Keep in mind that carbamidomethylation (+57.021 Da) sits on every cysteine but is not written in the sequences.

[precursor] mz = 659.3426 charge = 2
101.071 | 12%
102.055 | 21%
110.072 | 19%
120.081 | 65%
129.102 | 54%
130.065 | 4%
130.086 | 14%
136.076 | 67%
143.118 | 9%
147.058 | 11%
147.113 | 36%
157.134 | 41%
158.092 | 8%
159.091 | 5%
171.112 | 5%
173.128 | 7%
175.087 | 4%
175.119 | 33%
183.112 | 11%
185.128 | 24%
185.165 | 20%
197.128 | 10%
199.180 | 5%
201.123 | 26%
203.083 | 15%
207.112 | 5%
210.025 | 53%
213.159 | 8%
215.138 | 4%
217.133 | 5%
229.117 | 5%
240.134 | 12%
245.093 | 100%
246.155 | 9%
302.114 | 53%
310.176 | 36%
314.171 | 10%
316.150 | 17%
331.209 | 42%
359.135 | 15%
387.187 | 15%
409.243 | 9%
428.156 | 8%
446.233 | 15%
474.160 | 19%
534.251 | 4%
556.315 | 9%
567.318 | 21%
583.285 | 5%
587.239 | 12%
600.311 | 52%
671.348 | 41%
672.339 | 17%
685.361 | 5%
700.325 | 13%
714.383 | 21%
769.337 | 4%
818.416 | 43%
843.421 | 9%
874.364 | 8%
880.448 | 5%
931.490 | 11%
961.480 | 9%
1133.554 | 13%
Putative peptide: ALSDLFAPGN[Deamidated]GVR - almost certain
Calculated mass: 1316.6725 Da
Precursor error: -1.4 ppm
Explained intensity: 34%
Cleavages seen: 8 of 12
Precursor neutral mass: 1316.671 Da
Residues the ladder does not order: A1-L2, S3-D4, P8-G9, G11-V12
Identified fragments: 175.119 y1 | 331.209 y3 | 446.233 y4 | 600.311 y6 | 671.348 y7 | 818.416 y8 | 931.490 y9 | 1133.554 y11 | 185.128 b2 | 387.187 b4 | 158.092 y1-NH3 | 583.285 y6-NH3 | 157.134 a2 | 316.150 LSD internal | 120.081 F immonium

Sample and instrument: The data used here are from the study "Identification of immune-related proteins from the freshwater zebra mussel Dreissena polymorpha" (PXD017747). Sample source (organism): Dreissena polymorpha. The protease here was trypsin. Spectra from Q Exactive HF.